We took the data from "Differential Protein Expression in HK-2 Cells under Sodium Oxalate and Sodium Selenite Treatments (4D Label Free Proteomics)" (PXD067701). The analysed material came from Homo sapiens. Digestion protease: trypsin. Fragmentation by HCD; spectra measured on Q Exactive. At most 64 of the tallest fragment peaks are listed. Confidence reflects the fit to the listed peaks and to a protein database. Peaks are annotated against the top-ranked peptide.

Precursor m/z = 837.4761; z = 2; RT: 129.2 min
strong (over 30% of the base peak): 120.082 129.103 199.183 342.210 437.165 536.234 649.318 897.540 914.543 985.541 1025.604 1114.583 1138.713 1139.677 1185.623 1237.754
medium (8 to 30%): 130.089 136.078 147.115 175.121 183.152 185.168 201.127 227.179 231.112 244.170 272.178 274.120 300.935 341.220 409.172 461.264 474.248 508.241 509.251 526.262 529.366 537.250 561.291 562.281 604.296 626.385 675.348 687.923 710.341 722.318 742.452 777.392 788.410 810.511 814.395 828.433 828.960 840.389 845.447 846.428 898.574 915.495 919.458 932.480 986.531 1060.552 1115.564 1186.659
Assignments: 175.12 y1, 272.18 y2, 341.22 internal VLQ, 437.17 b4, 508.24 a5, 536.23 b5, 649.32 b6, 687.92 y12^2, 777.39 b7, 810.51 y7, 828.96 p-NH3^2, 897.54 y8, 1025.60 y9, 1138.71 y10, 1237.75 y11
Proposed sequence: C[+39.9949]GVHVLQSALLQLPR
ID confidence: 0.70
Close rivals: nothing close
Precursor neutral mass: 1672.938 Da